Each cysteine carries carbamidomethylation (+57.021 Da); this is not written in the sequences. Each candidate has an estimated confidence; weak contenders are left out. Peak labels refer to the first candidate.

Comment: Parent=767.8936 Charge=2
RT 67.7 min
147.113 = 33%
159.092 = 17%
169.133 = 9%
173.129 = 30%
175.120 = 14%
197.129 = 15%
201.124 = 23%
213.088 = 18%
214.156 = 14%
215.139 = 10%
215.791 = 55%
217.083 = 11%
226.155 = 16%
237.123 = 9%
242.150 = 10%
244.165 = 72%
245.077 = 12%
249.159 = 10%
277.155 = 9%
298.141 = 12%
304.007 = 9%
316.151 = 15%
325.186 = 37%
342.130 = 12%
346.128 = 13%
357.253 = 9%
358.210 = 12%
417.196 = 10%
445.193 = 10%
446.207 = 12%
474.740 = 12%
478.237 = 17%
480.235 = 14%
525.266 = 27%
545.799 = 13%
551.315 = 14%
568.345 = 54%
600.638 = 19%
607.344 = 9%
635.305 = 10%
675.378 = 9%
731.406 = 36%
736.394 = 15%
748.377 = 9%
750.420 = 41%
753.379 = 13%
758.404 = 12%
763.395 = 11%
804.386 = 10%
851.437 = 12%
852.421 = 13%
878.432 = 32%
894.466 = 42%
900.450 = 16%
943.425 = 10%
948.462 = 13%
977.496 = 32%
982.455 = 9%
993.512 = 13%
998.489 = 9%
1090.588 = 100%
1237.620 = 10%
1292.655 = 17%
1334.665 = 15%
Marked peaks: y1 (175.12), y7 (731.41), y8 (894.47), y10 (1090.59), y10++ (545.80), y12 (1334.67), b2 (201.12), b3 (316.15), b4 (445.19), b7 (804.39), b3-H2O (298.14), a2 (173.13), a4 (417.20), internal DEP (342.13), internal TDE (346.13)
Peptide candidates: {"VTDEPVYGASILDR": "90%"}
Modifications: none
Share of listed intensity explained: 29%
Bonds covered: 6 of 13
Protein: A-kinase anchoring protein 13 (AKAP13, A0A3Q1MRE3)
Residues: 592-605
Taxon: Bos taurus
Measured neutral mass: 1533.773 Da
Order not shown by the fragments: V1-T2, P5-V6, G8-D13

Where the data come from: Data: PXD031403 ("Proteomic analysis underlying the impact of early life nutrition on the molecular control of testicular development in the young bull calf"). Species: Bos taurus. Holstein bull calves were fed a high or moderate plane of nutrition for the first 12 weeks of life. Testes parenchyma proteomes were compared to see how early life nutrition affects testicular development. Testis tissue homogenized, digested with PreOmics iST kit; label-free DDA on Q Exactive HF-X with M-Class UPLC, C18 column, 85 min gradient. The sample: material: testes parenchyma. Cleavage enzyme: trypsin. Frag. method: HCD.